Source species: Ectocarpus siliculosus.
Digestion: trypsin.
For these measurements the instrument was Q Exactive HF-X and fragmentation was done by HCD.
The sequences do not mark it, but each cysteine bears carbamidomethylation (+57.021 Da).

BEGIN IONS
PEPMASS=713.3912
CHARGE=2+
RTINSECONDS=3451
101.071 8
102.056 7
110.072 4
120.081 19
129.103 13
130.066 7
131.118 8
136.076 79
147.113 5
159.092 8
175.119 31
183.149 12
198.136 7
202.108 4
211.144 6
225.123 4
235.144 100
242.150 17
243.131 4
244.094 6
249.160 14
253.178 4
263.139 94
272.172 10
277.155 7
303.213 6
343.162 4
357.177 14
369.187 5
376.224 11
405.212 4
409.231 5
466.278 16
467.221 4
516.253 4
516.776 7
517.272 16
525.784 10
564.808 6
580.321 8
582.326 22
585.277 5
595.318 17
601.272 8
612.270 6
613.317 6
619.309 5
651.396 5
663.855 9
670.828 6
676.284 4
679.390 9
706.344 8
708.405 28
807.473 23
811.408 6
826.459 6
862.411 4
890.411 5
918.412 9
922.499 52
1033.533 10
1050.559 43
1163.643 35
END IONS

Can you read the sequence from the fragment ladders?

The neutral mass of the precursor (m/z 713.3912, 2+) is 1424.768 Da.

y series (read from the C-terminus; start 19.018, water plus a proton):
y1 175.119: +156.101 = R
y2 303.213: +128.094 = K
y3 466.278: +163.065 = Y
y4 595.318: +129.040 = E
y5 708.405: +113.087 = L/I
y6 807.473: +99.068 = V
y7 922.499: +115.026 = D
y8 1050.559: +128.060 = Q
y9 1163.643: +113.084 = L/I
Gap from the last y ion to MH+: 262.13 = possibly V + Y

b ions: N-terminus first, starting mass one proton (1.007):
b2 263.139: +262.132 = possibly V + Y
b3 376.224: +113.085 = L/I
b5 619.309: +243.085 = possibly D + Q, or E + N, or G + W

Together the steps give [262.132]LQDVLEYKR, with each open stretch written as its mass. L = Leu or Ile.

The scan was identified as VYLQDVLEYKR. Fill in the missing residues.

Gap 262.132 -> VY (262.132)
Total: 1424.766 Da calculated, 1424.768 Da from the precursor.

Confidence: 99%
What each peak is: y1 175.119, y2 303.213, y3 466.278, y4 595.318, y5 708.405, y6 807.473, y7 922.499, y8 1050.559, y8(2+) 525.784, y9 1163.643, y9(2+) 582.326, y10(2+) 663.855, b2 263.139, b3 376.224, b5 619.309, y8-NH3 1033.533, y8-H2O(2+) 516.776, y8-NH3(2+) 517.272, a2 235.144, int(LQ) 242.150, int(QD) 244.094, int(YL-CO) 249.160, int(YL) 277.155, int(QDV) 343.162, int(LQD) 357.177, int(YLQ) 405.212, immonium Q 101.071, immonium E 102.056, immonium Y 136.076